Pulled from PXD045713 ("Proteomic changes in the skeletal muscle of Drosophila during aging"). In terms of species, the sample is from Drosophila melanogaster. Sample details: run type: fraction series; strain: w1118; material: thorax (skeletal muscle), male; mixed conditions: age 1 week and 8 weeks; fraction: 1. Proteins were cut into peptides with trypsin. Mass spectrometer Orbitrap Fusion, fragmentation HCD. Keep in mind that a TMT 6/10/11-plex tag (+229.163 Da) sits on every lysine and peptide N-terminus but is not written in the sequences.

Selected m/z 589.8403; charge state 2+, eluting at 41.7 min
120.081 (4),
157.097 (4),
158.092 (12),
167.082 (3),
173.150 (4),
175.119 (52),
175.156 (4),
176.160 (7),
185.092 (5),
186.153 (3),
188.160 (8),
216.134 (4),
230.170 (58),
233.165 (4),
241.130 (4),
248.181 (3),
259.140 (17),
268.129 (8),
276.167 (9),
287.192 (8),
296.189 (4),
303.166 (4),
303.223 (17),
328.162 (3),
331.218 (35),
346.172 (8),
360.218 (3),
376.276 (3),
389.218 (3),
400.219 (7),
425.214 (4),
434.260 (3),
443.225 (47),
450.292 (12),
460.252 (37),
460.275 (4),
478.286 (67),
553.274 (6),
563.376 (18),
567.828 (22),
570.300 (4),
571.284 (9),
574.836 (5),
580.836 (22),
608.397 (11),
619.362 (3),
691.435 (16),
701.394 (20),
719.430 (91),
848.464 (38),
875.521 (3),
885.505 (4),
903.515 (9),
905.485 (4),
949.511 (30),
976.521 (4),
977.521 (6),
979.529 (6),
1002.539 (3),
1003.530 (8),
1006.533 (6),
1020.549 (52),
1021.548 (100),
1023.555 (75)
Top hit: TFIQPSTR (98%)
PTMs: only the fixed ones; Elemental formula: C50[13C]4H88N13[15N]O15; Theoretical neutral mass: 1177.6658 Da; Mass error: +0.2 ppm; Backbone bonds with an ion: 5 of 7; Measured neutral mass: 1177.666 Da; Order not fixed by the main ion series: I3-Q4, P5-S6
Fragment matches: 175.119 is y1, 276.167 is y2, 460.252 is y4, 701.394 is y6, 848.464 is y7, 331.218 is b1, 478.286 is b2, 719.430 is b4, 903.515 is b6, 158.092 is y1-NH3, 259.140 is y2-NH3, 346.172 is y3-NH3, 443.225 is y4-NH3, 570.300 is y5-H2O, 571.284 is y5-NH3, 460.275 is b2-H2O, 885.505 is b6-H2O, 303.223 is a1, 450.292 is a2, 563.376 is a3, 691.435 is a4, 875.521 is a6, 580.836 is precursor-H2O++, 157.097 is internal PS-CO, 167.082 is internal PS-H2O, 185.092 is internal PS, 389.218 is internal FIQ, 120.081 is imm F, 230.170 is whole tag